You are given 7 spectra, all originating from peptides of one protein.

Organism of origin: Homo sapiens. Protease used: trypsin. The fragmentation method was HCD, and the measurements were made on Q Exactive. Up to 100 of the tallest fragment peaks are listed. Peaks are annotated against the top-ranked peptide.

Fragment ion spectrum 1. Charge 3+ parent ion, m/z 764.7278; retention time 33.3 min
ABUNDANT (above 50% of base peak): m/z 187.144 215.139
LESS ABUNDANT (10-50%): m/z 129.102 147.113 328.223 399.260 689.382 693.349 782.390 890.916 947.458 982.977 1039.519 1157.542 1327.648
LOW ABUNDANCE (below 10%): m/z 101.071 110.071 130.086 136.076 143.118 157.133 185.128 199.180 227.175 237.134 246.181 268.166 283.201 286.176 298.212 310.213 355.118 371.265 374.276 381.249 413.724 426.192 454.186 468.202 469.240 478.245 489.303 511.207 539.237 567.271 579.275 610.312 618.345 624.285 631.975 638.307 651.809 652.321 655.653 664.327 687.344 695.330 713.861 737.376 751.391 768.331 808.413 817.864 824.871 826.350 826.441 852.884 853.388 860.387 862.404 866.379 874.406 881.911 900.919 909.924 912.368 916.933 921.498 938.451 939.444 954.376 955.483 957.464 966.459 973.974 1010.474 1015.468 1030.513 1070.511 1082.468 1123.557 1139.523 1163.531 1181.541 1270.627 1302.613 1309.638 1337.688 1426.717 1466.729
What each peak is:
ion	m/z
y(1)	147.11
y(2)	246.18
y(3)	374.28
y(4)	489.30
y(5)	618.35
y(6)	689.38
y(7)	826.44
y(7)^2+	413.72
y(8)	955.48
y(8)^2+	478.25
y(9)	1070.51
y(10)	1157.54
y(10)^2+	579.28
y(11)	1270.63
y(12)	1327.65
y(12)^2+	664.33
y(13)	1426.72
y(13)^2+	713.86
y(14)^2+	782.39
y(15)^2+	862.40
y(16)^2+	890.92
y(17)^2+	947.46
y(18)^2+	982.98
y(18)^3+	655.65
y(19)^2+	1039.52
y(19)^3+	693.35
b(2)	215.14
b(3)	328.22
b(4)	399.26
b(13)	1337.69
b(14)	1466.73
y(1)-18	129.10
y(1)-17	130.09
y(8)-17	938.45
y(8)-18^2+	469.24
y(10)-18	1139.52
y(12)-18	1309.64
y(16)-18^2+	881.91
y(18)-18^2+	973.97
y(19)-18^2+	1030.51
b(3)-18	310.21
b(4)-18	381.25
a(2)	187.14
a(4)	371.27
internal LA-28	157.13
internal LA	185.13
internal LL-28	199.18
internal LL	227.18
internal HV	237.13
internal LLA	298.21
internal GC[Carbamidomethyl]H	355.12
internal GC[Carbamidomethyl]HV	454.19
internal LGC[Carbamidomethyl]H	468.20
H immonium	110.07
Best match: TLLALGC[Carbamidomethyl]HVGISDEHAEDKVK 0.99

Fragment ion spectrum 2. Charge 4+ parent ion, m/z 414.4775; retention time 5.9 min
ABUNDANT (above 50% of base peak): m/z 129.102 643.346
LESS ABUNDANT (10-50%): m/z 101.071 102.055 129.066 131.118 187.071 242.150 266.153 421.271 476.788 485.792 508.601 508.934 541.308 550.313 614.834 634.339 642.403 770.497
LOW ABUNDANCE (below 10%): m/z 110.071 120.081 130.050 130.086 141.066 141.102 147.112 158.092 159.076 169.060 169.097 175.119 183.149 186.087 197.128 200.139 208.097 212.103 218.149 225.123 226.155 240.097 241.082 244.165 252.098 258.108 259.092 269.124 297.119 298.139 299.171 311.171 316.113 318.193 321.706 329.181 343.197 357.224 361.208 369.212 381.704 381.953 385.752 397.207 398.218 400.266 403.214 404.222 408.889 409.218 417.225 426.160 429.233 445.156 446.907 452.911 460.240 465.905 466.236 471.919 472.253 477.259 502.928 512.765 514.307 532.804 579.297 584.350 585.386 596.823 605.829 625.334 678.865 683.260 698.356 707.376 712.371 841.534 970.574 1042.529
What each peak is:
ion	m/z
y(1)	147.11
y(2)	244.17
y(3)	400.27
y(5)	585.39
y(6)	642.40
y(6)^2+	321.71
y(7)	770.50
y(7)^2+	385.75
y(8)	841.53
y(8)^2+	421.27
y(9)	970.57
y(9)^2+	485.79
y(10)^2+	550.31
y(11)^2+	614.83
y(12)^2+	643.35
y(12)^3+	429.23
y(13)^2+	678.87
y(13)^3+	452.91
y(14)^2+	707.38
y(14)^3+	471.92
b(2)	242.15
b(3)	299.17
y(1)-18	129.10
y(1)-17	130.09
y(2)-18	226.16
y(9)-18^2+	476.79
y(10)-18^2+	541.31
y(11)-18^2+	605.83
y(12)-18^2+	634.34
b(2)-17	225.12
b(5)-18	409.22
internal GA	129.07
internal QG-28	158.09
internal GE-28	159.08
internal GE-18	169.06
internal QG	186.09
internal GE	187.07
internal AK	200.14
internal AGE-18	240.10
internal EE-18	241.08
internal AGE	258.11
internal EE	259.09
internal EAK-18	311.17
internal GEE	316.11
internal EAK	329.18
internal GEEE	445.16
Q immonium	101.07
E immonium	102.06
y(14)^3+ M+1	472.25
Best match: LQGAGEEEAKGGKRPK 0.99

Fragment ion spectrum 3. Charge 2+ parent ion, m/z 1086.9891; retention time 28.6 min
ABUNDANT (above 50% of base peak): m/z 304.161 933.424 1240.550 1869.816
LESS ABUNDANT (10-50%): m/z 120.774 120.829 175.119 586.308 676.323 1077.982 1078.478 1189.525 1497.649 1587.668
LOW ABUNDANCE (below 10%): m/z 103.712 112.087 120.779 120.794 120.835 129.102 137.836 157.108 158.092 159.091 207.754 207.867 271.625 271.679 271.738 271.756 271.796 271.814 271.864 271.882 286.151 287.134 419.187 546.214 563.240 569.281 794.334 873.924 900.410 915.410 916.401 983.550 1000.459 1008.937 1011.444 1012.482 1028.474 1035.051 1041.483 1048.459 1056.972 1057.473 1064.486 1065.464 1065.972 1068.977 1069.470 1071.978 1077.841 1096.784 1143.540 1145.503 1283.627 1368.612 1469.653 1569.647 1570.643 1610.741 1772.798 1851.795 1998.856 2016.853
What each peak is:
ion	m/z
y(1)	175.12
y(2)	304.16
y(3)	419.19
y(5)	563.24
y(6)	676.32
y(8)	933.42
y(9)	1048.46
y(10)	1145.50
y(14)	1587.67
y(14)^2+	794.33
y(17)^2+	1008.94
b(5)	586.31
b(8)	900.41
b(9)	1028.47
b(11)	1240.55
b(12)	1368.61
b(13)	1497.65
b(14)	1610.74
b(17)	1869.82
b(18)	1998.86
y(1)-18	157.11
y(1)-17	158.09
y(2)-18	286.15
y(2)-17	287.13
y(5)-17	546.21
y(8)-18	915.41
y(8)-17	916.40
y(14)-18	1569.65
y(14)-17	1570.64
b(5)-17	569.28
b(9)-17	1011.44
b(17)-18	1851.80
a(2)	129.10
a(13)	1469.65
prec-18^2+	1077.98
prec-17^2+	1078.48
R-17 immonium	112.09
W immonium	159.09
Best match: VGWSRPGC[Carbamidomethyl]QPDQELGSDER 0.99

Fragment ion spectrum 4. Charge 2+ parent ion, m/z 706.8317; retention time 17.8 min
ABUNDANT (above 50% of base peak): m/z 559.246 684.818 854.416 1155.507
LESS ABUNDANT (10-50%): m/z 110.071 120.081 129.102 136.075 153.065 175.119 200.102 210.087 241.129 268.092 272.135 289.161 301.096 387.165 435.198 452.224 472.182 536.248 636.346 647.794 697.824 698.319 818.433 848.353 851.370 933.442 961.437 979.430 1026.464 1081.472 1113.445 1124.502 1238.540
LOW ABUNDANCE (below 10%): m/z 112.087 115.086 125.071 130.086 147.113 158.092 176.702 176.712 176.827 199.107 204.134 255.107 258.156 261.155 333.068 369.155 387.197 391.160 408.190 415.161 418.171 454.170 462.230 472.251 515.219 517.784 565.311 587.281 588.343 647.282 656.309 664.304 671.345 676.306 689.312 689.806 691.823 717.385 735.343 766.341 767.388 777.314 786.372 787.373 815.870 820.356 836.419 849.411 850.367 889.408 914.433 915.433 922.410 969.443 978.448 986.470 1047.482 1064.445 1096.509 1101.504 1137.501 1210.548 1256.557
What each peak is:
ion	m/z
y(1)	175.12
y(2)	289.16
y(3)	452.22
y(4)	565.31
y(5)	636.35
y(6)	767.39
y(7)	854.42
y(8)	969.44
y(9)	1026.46
y(10)	1155.51
y(11)^2+	656.31
b(2)	258.16
b(3)	387.20
b(5)	559.25
b(7)	777.31
b(8)	848.35
b(9)	961.44
b(10)	1124.50
b(11)	1238.54
y(1)-17	158.09
y(2)-17	272.14
y(3)-17	435.20
y(10)-18	1137.50
y(11)-17^2+	647.79
b(2)-17	241.13
a(8)	820.36
a(9)	933.44
a(10)	1096.51
a(11)	1210.55
prec-18^2+	697.82
prec-17^2+	698.32
internal ALYN	462.23
R-17 immonium	112.09
Y immonium	136.08
Best match: TREGDSMALYNR 0.99

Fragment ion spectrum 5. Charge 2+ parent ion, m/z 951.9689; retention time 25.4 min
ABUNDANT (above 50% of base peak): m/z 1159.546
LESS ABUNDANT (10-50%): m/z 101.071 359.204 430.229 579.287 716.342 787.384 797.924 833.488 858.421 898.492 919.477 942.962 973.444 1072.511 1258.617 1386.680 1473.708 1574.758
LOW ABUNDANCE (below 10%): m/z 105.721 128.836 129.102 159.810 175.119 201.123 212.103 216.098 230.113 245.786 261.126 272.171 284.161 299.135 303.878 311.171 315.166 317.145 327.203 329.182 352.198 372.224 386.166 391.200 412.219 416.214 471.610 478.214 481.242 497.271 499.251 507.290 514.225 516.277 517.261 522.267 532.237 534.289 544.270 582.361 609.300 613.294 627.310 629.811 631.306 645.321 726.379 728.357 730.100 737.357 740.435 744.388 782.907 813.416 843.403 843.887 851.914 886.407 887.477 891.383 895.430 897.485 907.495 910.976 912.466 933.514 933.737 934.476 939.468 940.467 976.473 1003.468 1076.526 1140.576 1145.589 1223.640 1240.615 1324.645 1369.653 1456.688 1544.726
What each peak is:
ion	m/z
y(1)	175.12
y(2)	272.17
y(3)	359.20
y(4)	522.27
y(5)	579.29
y(6)	716.34
y(7)	787.38
y(8)	858.42
y(9)	973.44
y(10)	1072.51
y(11)	1159.55
y(12)	1258.62
y(12)^2+	629.81
y(13)	1386.68
y(14)	1473.71
y(14)^2+	737.36
y(15)	1574.76
y(16)^2+	851.91
y(17)^2+	895.43
b(2)	201.12
b(3)	329.18
b(4)	430.23
b(5)	517.26
b(6)	645.32
b(7)	744.39
b(13)	1324.65
b(15)	1544.73
y(12)-18	1240.62
y(13)-17	1369.65
y(14)-17	1456.69
y(14)-18^2+	728.36
y(16)-17^2+	843.40
b(3)-18	311.17
b(4)-18	412.22
b(5)-18	499.25
b(6)-18	627.31
b(7)-18	726.38
b(8)-18	813.42
prec-18^2+	942.96
internal QT-18	212.10
internal SQ	216.10
internal QT	230.11
internal SQT-18	299.14
internal SQV	315.17
internal SQT	317.15
internal TSQV	416.21
Q immonium	101.07
Best match: ISQTSQVSVDAAHGYSPR 0.99

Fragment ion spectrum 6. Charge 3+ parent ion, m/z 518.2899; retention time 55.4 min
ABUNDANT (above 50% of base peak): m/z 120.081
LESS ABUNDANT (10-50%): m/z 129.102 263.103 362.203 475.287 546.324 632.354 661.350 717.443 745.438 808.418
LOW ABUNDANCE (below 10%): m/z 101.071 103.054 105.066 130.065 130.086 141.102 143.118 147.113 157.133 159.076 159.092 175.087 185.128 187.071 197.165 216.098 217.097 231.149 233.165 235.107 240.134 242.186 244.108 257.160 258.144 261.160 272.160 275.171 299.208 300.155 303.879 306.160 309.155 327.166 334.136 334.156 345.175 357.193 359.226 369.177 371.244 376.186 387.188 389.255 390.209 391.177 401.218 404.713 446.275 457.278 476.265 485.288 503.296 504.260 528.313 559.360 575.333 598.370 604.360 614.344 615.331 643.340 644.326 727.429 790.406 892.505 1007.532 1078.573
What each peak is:
ion	m/z
y(1)	147.11
y(2)	275.17
y(3)	362.20
y(4)	475.29
y(5)	546.32
y(6)	661.35
y(7)	808.42
y(7)^2+	404.71
b(2)	242.19
b(3)	389.26
b(4)	575.33
b(5)	632.35
b(6)	745.44
b(7)	892.51
b(8)	1007.53
b(9)	1078.57
y(1)-18	129.10
y(1)-17	130.09
y(2)-18	257.16
y(2)-17	258.14
y(3)-17	345.18
y(4)-18	457.28
y(5)-18	528.31
y(6)-18	643.34
y(6)-17	644.33
y(7)-18	790.41
b(3)-18	371.24
b(5)-18	614.34
b(5)-17	615.33
b(6)-18	727.43
a(5)	604.36
a(6)	717.44
internal AL-28	157.13
internal DA-28	159.08
internal AL	185.13
internal DA	187.07
internal SQ	216.10
internal LF-28	233.17
internal FD-28	235.11
internal WG	244.11
internal LF	261.16
internal FD	263.10
internal ALS	272.16
internal DAL	300.16
internal FW-28	306.16
internal FW	334.16
internal WGI	357.19
internal IFD	376.19
internal DALS	387.19
internal FWG	391.18
internal LFWG	504.26
Q immonium	101.07
F immonium	120.08
W immonium	159.09
Best match: KLFWGIFDALSQK 0.99

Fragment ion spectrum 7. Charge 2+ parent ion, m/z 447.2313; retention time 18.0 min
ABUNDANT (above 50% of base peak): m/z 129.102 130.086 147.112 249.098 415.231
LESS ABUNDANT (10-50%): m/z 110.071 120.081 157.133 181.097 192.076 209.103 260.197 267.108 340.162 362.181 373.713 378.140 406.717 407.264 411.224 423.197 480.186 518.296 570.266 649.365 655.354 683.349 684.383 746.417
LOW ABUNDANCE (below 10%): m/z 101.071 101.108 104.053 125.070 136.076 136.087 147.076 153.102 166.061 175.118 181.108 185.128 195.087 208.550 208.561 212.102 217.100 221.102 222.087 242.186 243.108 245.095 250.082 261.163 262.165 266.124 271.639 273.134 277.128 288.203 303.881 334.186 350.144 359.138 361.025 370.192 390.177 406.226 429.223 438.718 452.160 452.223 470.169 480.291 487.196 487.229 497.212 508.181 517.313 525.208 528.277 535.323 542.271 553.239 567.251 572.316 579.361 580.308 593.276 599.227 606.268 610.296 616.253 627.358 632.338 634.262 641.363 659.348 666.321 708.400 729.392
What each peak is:
ion	m/z
y(1)	147.11
y(2)	260.20
y(3)	407.26
y(4)	535.32
y(5)	649.37
y(6)	746.42
y(6)^2+	373.71
b(2)	245.10
b(3)	359.14
b(4)	487.20
b(5)	634.26
y(1)-18	129.10
y(1)-17	130.09
y(2)-18	242.19
y(4)-18	517.31
y(4)-17	518.30
y(5)-17	632.34
y(6)-17	729.39
b(2)-64	181.10
b(4)-64	423.20
b(4)-17	470.17
b(5)-64	570.27
b(5)-18	616.25
b(6)-64	683.35
a(2)	217.10
a(5)	606.27
prec-64^2+	415.23
prec-17^2+	438.72
internal PNQ	340.16
internal NQF	390.18
internal PNQF	487.23
Q immonium	101.07
K immonium	101.11
M immonium	104.05
F immonium	120.08
Best match: M[Oxidation]PNQFLK 0.99

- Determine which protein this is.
  Ryanodine receptor 2 (RYR2, Q92736).